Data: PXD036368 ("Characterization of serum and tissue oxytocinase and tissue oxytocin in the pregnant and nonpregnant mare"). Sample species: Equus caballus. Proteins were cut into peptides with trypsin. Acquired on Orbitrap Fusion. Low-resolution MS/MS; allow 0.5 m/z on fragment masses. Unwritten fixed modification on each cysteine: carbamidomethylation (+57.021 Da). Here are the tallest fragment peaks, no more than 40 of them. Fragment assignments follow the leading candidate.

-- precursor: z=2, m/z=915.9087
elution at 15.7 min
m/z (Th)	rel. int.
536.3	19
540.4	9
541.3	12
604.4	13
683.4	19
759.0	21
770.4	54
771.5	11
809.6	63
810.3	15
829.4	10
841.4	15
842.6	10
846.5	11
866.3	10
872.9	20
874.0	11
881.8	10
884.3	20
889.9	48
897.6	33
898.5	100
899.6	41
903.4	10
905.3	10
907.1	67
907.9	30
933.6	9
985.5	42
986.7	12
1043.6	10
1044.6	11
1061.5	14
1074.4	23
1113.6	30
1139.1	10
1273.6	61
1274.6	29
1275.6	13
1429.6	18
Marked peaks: 536.3: y4 | 683.4: y5 +F | 770.4: y6 +S | 841.4: y7 +A | 898.5: y8 +G | 985.5: y9 +S | 1113.6: y10 +Q | 1273.6: y11 +C | 1429.6: y13 +GV | 759.0: y14^2 +S | 809.6: y15^2 +T | 846.5: b8 | 933.6: b9 +S | 1061.5: b11 +GA | 540.4: b6-H2O | 541.3: b6-NH3 | 829.4: b8-NH3 | 1043.6: b11-H2O | 1044.6: b11-NH3 | 907.1: precursor-H2O^2 | 771.5: y6 iso1 | 842.6: y7 iso1 | 899.6: y8 iso1 | 986.7: y9 iso1 | 1274.6: y11 iso1
Rank 1: VNTSGVCQSGASFCQTK, high
Error: -0.4 ppm; Intensity explained: 72%; Cleavages seen: 11 of 16; From protein: Uncharacterized protein (A0A9L0SPJ1); Organism: Equus caballus